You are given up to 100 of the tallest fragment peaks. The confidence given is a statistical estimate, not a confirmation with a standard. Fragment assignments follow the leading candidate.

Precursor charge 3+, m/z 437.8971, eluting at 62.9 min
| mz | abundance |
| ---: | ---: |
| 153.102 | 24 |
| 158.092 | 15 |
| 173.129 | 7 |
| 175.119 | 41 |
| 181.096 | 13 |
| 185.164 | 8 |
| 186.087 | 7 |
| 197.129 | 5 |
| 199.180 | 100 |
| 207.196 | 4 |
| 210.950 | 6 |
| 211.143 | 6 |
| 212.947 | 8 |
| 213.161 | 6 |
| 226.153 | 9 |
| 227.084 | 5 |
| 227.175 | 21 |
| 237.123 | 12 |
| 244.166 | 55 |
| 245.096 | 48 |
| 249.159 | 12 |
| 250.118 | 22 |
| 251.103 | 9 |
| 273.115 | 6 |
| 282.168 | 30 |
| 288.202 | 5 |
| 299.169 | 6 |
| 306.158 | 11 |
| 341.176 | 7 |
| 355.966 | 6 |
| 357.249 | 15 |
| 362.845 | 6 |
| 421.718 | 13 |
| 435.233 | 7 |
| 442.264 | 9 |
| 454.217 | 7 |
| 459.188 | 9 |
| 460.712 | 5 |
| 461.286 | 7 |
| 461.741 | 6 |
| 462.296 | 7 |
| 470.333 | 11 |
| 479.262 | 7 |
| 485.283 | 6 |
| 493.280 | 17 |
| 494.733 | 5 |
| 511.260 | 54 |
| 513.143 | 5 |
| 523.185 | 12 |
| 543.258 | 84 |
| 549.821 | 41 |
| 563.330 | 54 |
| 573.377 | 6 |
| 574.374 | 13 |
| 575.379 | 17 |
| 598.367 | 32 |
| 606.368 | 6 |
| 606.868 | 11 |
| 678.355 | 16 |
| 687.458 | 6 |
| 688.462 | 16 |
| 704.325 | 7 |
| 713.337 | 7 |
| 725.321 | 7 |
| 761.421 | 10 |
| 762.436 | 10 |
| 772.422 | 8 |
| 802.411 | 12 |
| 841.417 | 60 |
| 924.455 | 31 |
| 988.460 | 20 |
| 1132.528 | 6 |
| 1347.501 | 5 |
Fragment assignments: [(244.166, "y2"), (563.330, "y4"), (282.168, "y4 2+"), (678.355, "y5"), (841.417, "y6"), (988.460, "y7"), (494.733, "y7 2+"), (543.258, "y8 2+"), (227.175, "b2"), (226.153, "y2-H2O"), (924.455, "y7-CH4SO"), (511.260, "y8-CH4SO 2+"), (199.180, "a2"), (523.185, "internal PM[Oxidation]YD")]
Proposed peptide: IIPM[Oxidation]YDYRPK 99%
Modified residues: oxidation on M4
Chemical formula: C61H94N14O16S
Calculated mass: 1310.6693 Da
Error: +0.1 ppm
Cleavages seen: 6 of 9
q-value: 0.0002
Source protein: Carbon monoxide dehydrogenase (ENJ61_06575, A0A7C5Q021)
Location: 88-97
Taxon: Aquifex aeolicus
Order not fixed by the main ion series: Y7-R8, P9-K10

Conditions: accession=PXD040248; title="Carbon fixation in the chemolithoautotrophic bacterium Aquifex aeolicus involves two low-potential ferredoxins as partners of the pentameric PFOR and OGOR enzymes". The material is from Aquifex aeolicus. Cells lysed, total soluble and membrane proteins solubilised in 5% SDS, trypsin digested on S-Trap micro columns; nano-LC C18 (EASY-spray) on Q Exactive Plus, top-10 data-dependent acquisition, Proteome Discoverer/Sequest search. Conditions of this sample: strain: VF5; material: cells; medium: SME mineral medium with H2/CO2 and thiosulfate; time: late exponential phase; extract: soluble fraction. Proteolytic enzyme: trypsin. The fragments were produced by HCD.